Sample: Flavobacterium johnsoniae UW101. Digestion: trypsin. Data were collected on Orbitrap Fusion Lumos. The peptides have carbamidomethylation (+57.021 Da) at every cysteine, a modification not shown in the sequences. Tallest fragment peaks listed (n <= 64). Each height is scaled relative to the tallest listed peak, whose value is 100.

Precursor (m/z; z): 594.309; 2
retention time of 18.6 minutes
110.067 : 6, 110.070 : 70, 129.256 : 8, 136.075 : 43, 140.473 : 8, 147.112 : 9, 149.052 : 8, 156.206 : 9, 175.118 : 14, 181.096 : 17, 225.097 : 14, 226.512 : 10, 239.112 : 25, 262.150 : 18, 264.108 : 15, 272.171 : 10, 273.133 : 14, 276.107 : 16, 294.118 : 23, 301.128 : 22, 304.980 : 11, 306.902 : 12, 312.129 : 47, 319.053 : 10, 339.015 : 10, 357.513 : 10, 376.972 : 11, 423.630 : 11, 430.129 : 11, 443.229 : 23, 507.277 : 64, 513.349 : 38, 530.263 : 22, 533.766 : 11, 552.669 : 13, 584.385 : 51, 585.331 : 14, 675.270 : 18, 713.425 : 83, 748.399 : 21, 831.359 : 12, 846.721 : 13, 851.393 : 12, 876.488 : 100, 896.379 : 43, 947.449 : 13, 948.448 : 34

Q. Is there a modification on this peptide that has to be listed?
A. No, none to report.

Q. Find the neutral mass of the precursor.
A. M = (m/z − 1.00728) × 2 = 1186.603 Da.

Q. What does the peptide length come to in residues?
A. Length: 10 residues.

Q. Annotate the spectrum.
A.
  147.112 y1+
  513.349 y4+
  584.385 y5+
  713.425 y6+
  876.488 y7+
  507.277 y8++
  312.129 b3+
  675.270 b6+
  294.118 b3-H2O+
  225.097 int(SH)
  273.133 int(HY-CO)
  301.128 int(HY)
  110.070 immonium H
  136.075 immonium Y

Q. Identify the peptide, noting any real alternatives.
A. SSHYEAPIRK
Certainty: very strong, 99%

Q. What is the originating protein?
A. Polysulphide reductase, NrfD (Fjoh_1636, A5FJF3), residues 2 to 11.